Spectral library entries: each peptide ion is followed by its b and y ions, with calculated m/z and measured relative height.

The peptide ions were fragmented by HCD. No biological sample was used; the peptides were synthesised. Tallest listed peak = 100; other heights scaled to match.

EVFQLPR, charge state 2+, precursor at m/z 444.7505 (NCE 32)
175.119 38 y1
229.118 16 b2
272.172 49 y2
385.256 59 y3
513.314 55 y4
660.383 100 y5

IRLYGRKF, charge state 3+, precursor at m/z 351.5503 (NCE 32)
166.086 21 y1
270.192 100 b2
294.181 12 y2
335.687 3 y5^2+
380.235 26 b6^2+
383.277 33 b3
444.282 35 b7^2+
450.282 6 y3
470.280 55 y7^2+
507.304 98 y4
546.340 6 b4
603.361 8 b5
670.367 38 y5
783.451 9 y6

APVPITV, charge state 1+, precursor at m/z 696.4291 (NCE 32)
169.097 19 b2
219.134 31 y2
268.166 16 b3
332.218 4 y3
365.218 13 b4
429.271 100 y4
478.302 8 b5
528.339 5 y5
579.350 3 b6
625.392 2 y6

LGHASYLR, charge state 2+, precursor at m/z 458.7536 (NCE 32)
171.113 2 b2
175.119 13 y1
288.203 2 y2
308.172 22 b3
373.701 84 y6^2+
379.209 4 b4
402.212 37 y7^2+
451.266 5 y3
538.298 46 y4
609.336 100 y5
629.304 2 b6
746.394 8 y6
803.416 11 y7

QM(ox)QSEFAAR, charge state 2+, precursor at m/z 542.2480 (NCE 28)
175.119 24 y1
246.156 41 y2
276.101 35 b2
317.193 65 y3
404.701 18 y7^2+
464.262 94 y4
478.219 12 y8^2+
593.304 53 y5
680.336 100 y6
808.395 82 y7

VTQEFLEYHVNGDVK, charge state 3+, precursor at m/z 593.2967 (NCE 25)
147.113 7 y1
201.123 40 b2
246.181 49 y2
329.182 2 b3
384.704 4 y7^2+
418.230 2 y4
458.225 6 b4
466.235 13 y8^2+
530.757 17 y9^2+
532.273 9 y5
587.299 49 y10^2+
605.293 2 b5
631.341 7 y6
660.833 43 y11^2+
718.377 1 b6
725.354 74 y12^2+
766.854 3 b13^2+
768.400 10 y7
789.383 100 y13^2+
839.907 70 y14^2+
931.463 10 y8
1060.506 7 y9
1173.590 4 y10
1320.658 3 y11
1449.701 1 y12

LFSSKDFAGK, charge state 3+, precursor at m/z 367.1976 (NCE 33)
147.113 76 y1
204.134 80 y2
261.160 9 b2
275.171 54 y3
333.184 15 y6^2+
376.701 28 y7^2+
420.217 44 y8^2+
422.240 58 y4
493.751 7 y9^2+
537.267 100 y5
665.362 39 y6
752.394 35 y7
839.426 29 y8

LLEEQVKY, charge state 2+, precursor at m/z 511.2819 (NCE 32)
182.081 28 y1
227.175 66 b2
310.176 79 y2
409.245 17 y3
537.303 16 y4
613.319 7 b5
666.346 24 y5
712.388 4 b6
795.388 100 y6
908.472 48 y7

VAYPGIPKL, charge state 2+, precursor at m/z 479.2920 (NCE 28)
132.102 2 y1
171.113 36 b2
260.197 4 y2
312.708 56 y6^2+
334.176 10 b3
357.250 75 y3
394.239 40 y7^2+
431.229 5 b4
470.334 3 y4
527.355 12 y5
601.334 2 b6
624.408 100 y6
787.471 25 y7
858.508 13 y8

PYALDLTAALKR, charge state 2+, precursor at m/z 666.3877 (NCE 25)
175.119 20 y1
261.123 63 b2
303.214 8 y2
332.160 92 b3
416.298 8 y3
444.269 2 y8^2+
445.245 34 b4
487.335 14 y4
500.811 4 y9^2+
536.330 47 y10^2+
558.372 29 y5
560.271 51 b5
617.861 46 y11^2+
659.420 62 y6
673.356 17 b6
772.504 58 y7
774.403 9 b7
845.440 4 b8
887.531 89 y8
916.477 6 b9
1000.615 65 y9
1029.562 5 b10
1071.652 100 y10
1157.656 5 b11
1234.715 21 y11

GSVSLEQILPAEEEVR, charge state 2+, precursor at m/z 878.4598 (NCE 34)
145.061 2 b2
175.119 10 y1
244.129 3 b3
274.187 14 y2
331.161 6 b4
403.230 6 y3
444.245 3 b5
532.273 10 y4
573.288 2 b6
661.315 3 y5
701.346 2 b7
732.352 4 y6
814.430 3 b8
829.405 100 y7
942.489 58 y8
1055.573 29 y9
1183.632 24 y10
1312.674 24 y11
1425.758 5 y12
1512.790 5 y13

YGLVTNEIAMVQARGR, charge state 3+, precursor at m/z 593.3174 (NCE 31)
175.119 1 y1
221.092 18 b2
334.176 19 b3
433.245 2 b4
444.745 5 y8^2+
501.287 12 y9^2+
565.809 9 y10^2+
622.830 22 y11^2+
673.354 100 y12^2+
722.888 58 y13^2+
779.430 14 y14^2+
807.941 38 y15^2+